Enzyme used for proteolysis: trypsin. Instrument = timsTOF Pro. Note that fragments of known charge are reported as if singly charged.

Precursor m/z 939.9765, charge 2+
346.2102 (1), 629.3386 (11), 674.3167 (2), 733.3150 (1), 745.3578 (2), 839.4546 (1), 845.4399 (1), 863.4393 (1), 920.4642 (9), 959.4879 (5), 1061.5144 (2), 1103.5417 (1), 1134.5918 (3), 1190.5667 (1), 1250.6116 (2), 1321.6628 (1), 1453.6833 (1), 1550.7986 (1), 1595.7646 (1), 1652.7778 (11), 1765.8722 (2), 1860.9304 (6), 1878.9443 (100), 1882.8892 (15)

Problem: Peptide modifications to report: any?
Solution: Yes, the peptide is modified: hydroxyisobutyrylation on K9.

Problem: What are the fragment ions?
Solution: y3 at 346.2102, y5 at 629.3386, y7 at 863.4393, y8 at 920.4642, y9 at 1134.5918, y14 at 1595.7646, y15 at 1652.7778, y16 at 1765.8722, b7 at 674.3167, b8 at 745.3578, b9 at 959.4879, b11 at 1103.5417, b12 at 1250.6116, y7-H2O at 845.4399, precursor at 1878.9443

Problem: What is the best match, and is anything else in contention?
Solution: IIGGSMDAK[hydroxyisobutyryl]GSFPWQAK
Conf.: 0.90
Also possible: none

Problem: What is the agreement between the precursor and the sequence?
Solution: Since the calculated m/z is 939.9746, the error works out to +2.1 ppm.

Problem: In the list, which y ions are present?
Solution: y3, y5, y7, y8, y9, y14, y15 and y16.